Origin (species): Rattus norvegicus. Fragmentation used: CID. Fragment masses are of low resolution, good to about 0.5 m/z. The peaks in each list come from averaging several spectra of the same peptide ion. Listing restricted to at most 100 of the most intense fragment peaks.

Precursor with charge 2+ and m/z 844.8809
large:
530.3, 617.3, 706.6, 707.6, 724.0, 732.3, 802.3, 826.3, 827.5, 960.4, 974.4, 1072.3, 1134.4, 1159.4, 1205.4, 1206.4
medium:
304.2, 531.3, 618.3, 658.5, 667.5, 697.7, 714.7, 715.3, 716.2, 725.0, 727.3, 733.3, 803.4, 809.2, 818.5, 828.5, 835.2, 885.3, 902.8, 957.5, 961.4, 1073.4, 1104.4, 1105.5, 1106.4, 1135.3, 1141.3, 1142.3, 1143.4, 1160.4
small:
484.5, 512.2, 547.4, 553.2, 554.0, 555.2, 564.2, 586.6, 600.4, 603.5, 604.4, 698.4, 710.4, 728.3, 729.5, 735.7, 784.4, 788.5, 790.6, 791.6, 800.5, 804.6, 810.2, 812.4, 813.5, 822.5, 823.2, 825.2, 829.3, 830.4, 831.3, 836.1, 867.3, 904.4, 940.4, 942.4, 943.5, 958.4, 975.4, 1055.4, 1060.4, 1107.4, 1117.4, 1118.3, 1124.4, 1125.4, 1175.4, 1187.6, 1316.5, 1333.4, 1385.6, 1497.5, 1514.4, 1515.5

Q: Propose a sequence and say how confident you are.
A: IELQAC(cam)NQDSPEER
Reliability: 99%

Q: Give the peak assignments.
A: 304.2 (y2); 512.2 (y4-H2O); 530.3 (y4); 531.3 (y4 M+1); 555.2 (b5); 617.3 (y5); 618.3 (y5 M+1); 667.5 (y11++); 698.4 (b6-NH3); 715.3 (b6); 716.2 (b6 M+1); 724.0 (y12++); 732.3 (y6); 733.3 (y6 M+1); 788.5 (y13++); 812.4 (b7-NH3); 940.4 (b8-NH3); 957.5 (b8); 958.4 (b8 M+1); 974.4 (y8); 975.4 (y8 M+1); 1055.4 (b9-NH3); 1072.3 (b9); 1073.4 (b9 M+1); 1117.4 (y9-NH3); 1118.3 (y9-NH3 M+1); 1134.4 (y9); 1135.3 (y9 M+1); 1159.4 (b10); 1160.4 (b10 M+1); 1205.4 (y10); 1206.4 (y10 M+1); 1316.5 (y11-NH3); 1385.6 (b12); 1497.5 (b13-NH3)

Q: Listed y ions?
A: y2, y4, y5, y6, y8, y9, y10, y11, y12 and y13.

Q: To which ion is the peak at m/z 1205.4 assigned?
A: The peak at m/z 1205.4 is assigned to y10, which represents the last 10 residues (ACNQDSPEER), charge 1+.

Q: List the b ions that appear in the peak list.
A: b5, b6, b8, b9, b10 and b12.

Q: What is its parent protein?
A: Insulin receptor (Insr, P15127), residues 821 to 834.